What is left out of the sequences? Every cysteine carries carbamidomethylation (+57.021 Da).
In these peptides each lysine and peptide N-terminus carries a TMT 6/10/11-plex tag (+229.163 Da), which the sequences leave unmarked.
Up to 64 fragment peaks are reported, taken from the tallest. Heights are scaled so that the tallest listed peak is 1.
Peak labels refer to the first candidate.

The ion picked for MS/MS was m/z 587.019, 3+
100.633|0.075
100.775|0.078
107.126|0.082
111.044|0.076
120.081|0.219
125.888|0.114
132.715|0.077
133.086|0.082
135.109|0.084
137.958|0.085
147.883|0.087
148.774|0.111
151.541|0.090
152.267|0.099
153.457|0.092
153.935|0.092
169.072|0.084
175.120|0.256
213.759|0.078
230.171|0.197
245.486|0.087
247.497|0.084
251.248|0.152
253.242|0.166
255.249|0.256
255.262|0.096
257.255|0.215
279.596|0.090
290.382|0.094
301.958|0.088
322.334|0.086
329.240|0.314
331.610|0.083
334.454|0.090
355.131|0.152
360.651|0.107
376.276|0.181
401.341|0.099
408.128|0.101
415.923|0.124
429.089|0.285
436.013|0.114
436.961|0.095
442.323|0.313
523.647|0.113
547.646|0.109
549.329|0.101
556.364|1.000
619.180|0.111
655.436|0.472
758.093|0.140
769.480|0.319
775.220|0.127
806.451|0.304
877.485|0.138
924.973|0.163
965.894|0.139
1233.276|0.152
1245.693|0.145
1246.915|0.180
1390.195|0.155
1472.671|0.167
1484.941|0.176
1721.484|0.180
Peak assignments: Imm-F at 120.081 | y1+ at 175.120 | tag ion at 230.171 | b1+ at 329.240 | b2+ at 442.323 | b3+ at 556.364 | b4+ at 655.436 | b5+ at 769.480 | y7+ at 806.451 | y8+ at 877.485
Proposed peptide: VINVNIAGTFNVIR [near certain]
Modified residues: only the fixed ones
Calculated mass: 1758.0355 Da
Matched intensity: 35%
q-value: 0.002
From protein: 3-hydroxyacyl-CoA dehydrogenase type-2 (A0A3Q2DZR4)
Location: 116-129
Protein's organism: Cyprinodon variegatus
Neutral mass: 1758.035 Da
Order taken from the database: G8-I13

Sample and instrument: The analysed material came from Cyprinodon variegatus. Digestion was done with trypsin. These spectra were measured on LTQ Orbitrap Elite.